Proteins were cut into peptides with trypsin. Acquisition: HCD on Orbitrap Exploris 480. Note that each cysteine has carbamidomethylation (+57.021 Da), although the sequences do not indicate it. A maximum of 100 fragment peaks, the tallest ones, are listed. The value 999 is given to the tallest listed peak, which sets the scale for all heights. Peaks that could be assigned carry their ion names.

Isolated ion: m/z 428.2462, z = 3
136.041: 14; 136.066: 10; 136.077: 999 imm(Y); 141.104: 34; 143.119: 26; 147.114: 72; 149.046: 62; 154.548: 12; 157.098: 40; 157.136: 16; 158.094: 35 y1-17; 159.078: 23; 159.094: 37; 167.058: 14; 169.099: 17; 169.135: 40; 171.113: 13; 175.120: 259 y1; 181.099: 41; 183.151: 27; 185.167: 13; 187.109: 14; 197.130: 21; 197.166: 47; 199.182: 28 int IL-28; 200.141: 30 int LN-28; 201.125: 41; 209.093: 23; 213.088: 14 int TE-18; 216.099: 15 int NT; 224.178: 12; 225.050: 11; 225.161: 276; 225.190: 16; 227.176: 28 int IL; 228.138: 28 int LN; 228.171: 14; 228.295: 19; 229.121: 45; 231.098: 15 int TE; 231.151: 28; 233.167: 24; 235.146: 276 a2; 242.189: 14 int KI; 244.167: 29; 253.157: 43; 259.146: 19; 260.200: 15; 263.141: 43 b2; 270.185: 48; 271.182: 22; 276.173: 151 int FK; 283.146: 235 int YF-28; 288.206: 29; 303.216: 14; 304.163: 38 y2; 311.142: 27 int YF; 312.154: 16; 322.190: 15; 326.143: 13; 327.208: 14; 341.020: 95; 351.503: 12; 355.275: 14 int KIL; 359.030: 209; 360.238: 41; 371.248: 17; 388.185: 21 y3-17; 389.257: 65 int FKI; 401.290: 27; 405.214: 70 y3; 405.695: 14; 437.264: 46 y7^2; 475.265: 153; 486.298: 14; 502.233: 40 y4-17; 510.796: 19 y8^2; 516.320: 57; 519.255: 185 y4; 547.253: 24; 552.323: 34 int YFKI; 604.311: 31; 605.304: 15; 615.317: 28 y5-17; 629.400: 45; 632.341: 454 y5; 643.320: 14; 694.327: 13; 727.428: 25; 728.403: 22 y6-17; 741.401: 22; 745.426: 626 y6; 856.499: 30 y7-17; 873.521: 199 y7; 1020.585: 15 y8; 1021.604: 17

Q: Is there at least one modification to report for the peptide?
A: No.

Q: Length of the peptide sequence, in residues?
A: It contains 10 residues.

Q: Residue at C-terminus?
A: Arginine, i.e. R.

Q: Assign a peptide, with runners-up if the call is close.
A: VYFKILNTER
How sure: 99%

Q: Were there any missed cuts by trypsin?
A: 1 (after K4).

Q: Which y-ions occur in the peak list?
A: y1, y2, y3, y4, y5, y6, y7 and y8.

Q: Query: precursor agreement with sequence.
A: Calculated m/z: 428.2433; error: +6.7 ppm.